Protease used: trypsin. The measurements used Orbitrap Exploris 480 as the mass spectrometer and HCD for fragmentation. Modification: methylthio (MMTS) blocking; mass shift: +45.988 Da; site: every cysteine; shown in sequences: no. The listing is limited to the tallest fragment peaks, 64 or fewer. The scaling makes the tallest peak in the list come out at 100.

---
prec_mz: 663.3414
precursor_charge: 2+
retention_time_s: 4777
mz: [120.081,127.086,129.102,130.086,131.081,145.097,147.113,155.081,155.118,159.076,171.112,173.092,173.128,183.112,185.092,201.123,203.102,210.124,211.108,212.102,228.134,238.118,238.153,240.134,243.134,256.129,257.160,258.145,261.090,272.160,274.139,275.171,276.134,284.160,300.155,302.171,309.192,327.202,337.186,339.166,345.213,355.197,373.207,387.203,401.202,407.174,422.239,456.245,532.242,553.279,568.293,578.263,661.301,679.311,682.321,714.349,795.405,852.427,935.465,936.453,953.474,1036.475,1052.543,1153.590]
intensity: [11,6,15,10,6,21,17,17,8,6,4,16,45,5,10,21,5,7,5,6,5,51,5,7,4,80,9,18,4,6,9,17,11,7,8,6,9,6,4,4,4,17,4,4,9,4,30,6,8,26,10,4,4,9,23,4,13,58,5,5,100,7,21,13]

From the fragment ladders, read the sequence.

For precursor m/z 663.3414 and charge 2+: neutral mass 1324.668 Da.

y ladder, read from the C-terminal end, beginning with water plus a proton (19.018):
y1 147.113: +128.095 = K
y2 275.171: +128.058 = Q
y3 422.239: +147.068 = F
y4 553.279: +131.040 = M
y5 682.321: +129.042 = E
y6 795.405: +113.084 = L/I
y7 852.427: +57.022 = G
y8 953.474: +101.047 = T
y9 1052.543: +99.069 = V
y10 1153.590: +101.047 = T
Last y ion to whole peptide (MH+): 172.09 = a gap, perhaps A + T

b series, read from the N-terminus, beginning at a proton (1.007):
b2 173.092: +172.085 = a gap, perhaps A + T
b3 274.139: +101.047 = T
b4 373.207: +99.068 = V

Putting the steps together: <gap 172.085>TVTGLEMFQK. This is not a full sequence. Leu and Ile weigh the same, so both are written L.

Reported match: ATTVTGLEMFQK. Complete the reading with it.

172.085 = AT (calculated 172.085)
The whole peptide comes to 1324.670 Da, against 1324.668 measured.

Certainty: secure
Peak annotations: immonium F 120.08, y1-18 129.10, y1-17 130.09, int TG-28 131.08, a2 145.10, y1 147.11, b2-18 155.08, int TG 159.08, int GL 171.11, b2 173.09, int TV-28 173.13, int TV-18 183.11, int TT-18 185.09, int TV 201.12, int TT 203.10, int LE 243.13, b3-18 256.13, y2-18 257.16, y2-17 258.15, int EM 261.09, int TGL 272.16, b3 274.14, y2 275.17, int FQ 276.13, int TTV-18 284.16, int GLE 300.16, int TTV 302.17, a4 345.21, b4-18 355.20, b4 373.21, int TGLE 401.20, int MFQ 407.17, y3 422.24, b5-18 456.25, y4 553.28, y10-18^2 568.29, y5 682.32, y6 795.41, y7 852.43, y8-18 935.47, y8-17 936.45, y8 953.47, y9 1052.54, y10 1153.59